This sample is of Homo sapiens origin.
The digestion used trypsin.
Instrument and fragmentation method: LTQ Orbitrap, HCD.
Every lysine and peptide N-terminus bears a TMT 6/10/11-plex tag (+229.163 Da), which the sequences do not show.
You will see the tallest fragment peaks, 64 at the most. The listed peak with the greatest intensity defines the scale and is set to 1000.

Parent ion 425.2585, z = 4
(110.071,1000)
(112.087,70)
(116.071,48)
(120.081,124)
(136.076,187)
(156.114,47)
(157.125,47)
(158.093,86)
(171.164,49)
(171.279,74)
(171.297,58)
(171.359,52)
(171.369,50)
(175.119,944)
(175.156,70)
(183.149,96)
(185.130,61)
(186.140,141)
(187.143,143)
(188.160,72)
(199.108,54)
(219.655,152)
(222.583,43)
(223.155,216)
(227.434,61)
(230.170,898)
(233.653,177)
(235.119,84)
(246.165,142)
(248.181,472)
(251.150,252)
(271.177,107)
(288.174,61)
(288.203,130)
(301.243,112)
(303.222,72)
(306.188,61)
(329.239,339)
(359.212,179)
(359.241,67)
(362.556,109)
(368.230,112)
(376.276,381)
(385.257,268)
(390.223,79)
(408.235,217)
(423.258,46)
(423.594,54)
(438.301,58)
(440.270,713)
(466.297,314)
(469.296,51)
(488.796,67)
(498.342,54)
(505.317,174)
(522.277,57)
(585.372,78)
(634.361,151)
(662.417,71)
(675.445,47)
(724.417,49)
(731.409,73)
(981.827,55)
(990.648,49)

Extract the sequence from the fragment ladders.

The precursor at m/z 425.2585, charge 4+, has a neutral mass of 1697.005 Da.

Reading from the C-terminal end, the y series starts at water plus a proton (19.018):
y1 175.119: +156.101 = R
y2 288.203: +113.084 = L/I
y3 385.257: +97.054 = P
y4 498.342: +113.085 = L/I
y5 585.372: +87.030 = S
Going from the last y ion to the whole peptide (MH+): 1112.64 = an open gap

From a start of one proton (1.007), the b ions read from the N-terminal end:
b1 359.212: +358.205 = E with the terminal +229.16
b2 522.277: +163.065 = Y

b 522.277 plus y 585.372 differs from the neutral mass plus two protons by 591.37 = an open gap

So far the sequence reads EY[591.37]SLPLR, with masses in place of the unread parts. Each L may be isoleucine.

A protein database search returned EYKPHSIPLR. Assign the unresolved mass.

K(+229.16)PH accounts for the 591.37 gap (calc. 591.370).
Calculated mass 1697.003 Da; observed 1697.005 Da.

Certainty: 99%
What each peak is:
immonium H	110.07
y1+	175.12
intact tag	230.17
b3++	440.27
y3+	385.26
immonium Y	136.08
b1+	359.21
y2+	288.20
y3-NH3+	368.23
y2-NH3+	271.18
y1-NH3+	158.09
y5+	585.37
immonium R-NH3	112.09
b4++	488.80
b2+	522.28
y4+	498.34